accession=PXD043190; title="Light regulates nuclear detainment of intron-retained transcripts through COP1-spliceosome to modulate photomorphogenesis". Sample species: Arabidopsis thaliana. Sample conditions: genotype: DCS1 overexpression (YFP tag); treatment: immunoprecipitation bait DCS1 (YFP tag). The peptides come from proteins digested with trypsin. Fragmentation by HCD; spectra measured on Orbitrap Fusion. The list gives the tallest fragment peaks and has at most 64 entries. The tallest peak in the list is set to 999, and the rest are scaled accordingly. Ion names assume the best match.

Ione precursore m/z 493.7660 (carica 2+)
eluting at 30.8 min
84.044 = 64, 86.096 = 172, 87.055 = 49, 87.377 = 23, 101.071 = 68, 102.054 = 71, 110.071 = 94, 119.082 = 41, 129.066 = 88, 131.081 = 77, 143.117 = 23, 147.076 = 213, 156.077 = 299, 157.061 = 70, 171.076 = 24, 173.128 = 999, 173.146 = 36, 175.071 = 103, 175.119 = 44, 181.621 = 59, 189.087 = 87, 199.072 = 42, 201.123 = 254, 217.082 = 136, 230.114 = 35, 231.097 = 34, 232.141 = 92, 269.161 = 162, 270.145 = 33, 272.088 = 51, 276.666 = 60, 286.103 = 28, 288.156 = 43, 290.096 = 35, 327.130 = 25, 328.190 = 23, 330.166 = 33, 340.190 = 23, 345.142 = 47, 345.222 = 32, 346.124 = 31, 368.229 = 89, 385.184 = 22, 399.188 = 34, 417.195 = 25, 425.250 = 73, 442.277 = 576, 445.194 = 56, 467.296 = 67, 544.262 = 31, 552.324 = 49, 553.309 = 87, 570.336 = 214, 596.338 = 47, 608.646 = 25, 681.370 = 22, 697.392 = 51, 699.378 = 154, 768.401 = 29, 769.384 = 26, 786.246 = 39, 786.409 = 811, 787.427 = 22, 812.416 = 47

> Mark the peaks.
175.119 y1 +R | 232.141 y2 +G | 345.222 y3 +L | 442.277 y4 +P | 570.336 y5 +Q | 699.378 y6 +E | 786.409 y7 +S | 201.123 b2 +SL | 288.156 b3 +S | 417.195 b4 +E | 812.416 b8 | 425.250 y4-NH3 | 553.309 y5-NH3 | 681.370 y6-H2O | 768.401 y7-H2O | 769.384 y7-NH3 | 270.145 b3-H2O | 399.188 b4-H2O | 173.128 a2 | 189.087 internal SE-CO | 199.072 internal SE-H2O | 217.082 internal SE | 327.130 internal SEQ-H2O | 330.166 internal LSE | 345.142 internal SEQ | 84.044 imm E-H2O | 86.096 imm L/I | 101.071 imm Q | 102.054 imm E

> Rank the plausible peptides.
1) SLSEQPLGR: 0.95

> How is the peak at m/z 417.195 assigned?
The identity of the m/z 417.195 peak is b4: the first 4 residues (SLSE), charge 1+.

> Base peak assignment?
m/z 173.128: a2, the first 2 residues (SL), charge 1+, minus CO.

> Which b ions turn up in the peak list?
b2, b3, b4 and b8.